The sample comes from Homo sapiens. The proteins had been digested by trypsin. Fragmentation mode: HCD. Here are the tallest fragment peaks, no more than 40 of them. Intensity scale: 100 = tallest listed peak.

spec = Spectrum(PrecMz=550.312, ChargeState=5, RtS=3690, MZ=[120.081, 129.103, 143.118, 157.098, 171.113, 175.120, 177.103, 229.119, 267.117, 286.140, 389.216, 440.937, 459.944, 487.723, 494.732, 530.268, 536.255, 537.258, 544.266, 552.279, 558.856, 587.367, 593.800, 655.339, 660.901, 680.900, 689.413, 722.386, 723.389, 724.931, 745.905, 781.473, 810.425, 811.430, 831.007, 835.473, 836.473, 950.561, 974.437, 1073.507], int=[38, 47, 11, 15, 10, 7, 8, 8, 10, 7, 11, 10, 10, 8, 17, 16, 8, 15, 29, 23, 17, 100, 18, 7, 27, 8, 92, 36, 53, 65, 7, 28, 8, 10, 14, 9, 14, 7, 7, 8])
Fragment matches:
- 120.081: immonium F
- 143.118: a2
- 171.113: b2
- 175.120: y1
- 286.140: b3
- 440.937: y11³⁺
- 459.944: y12³⁺
- 494.732: b9²⁺
- 544.266: b10²⁺
- 558.856: y9²⁺
- 587.367: y10²⁺
- 593.800: b11²⁺
- 660.901: y11²⁺
- 680.900: y12-NH3²⁺
- 689.413: y12²⁺
- 724.931: y13²⁺
- 781.473: y14²⁺
- 831.007: y15²⁺
Assignment: LGDAQEM(ox)RAVVLAGFGGLNKLRLFR, very likely, 90%
Molecular formula: C122H203N37O33S
Calculated mass: 2746.5065 Da
Backbone bonds with an ion: 11 of 24
Protein match: Synaptic vesicle membrane protein VAT-1 homolog-like (VAT1L, Q9HCJ6)
Order taken from the database: L1-G2, A4-A9, G17-F24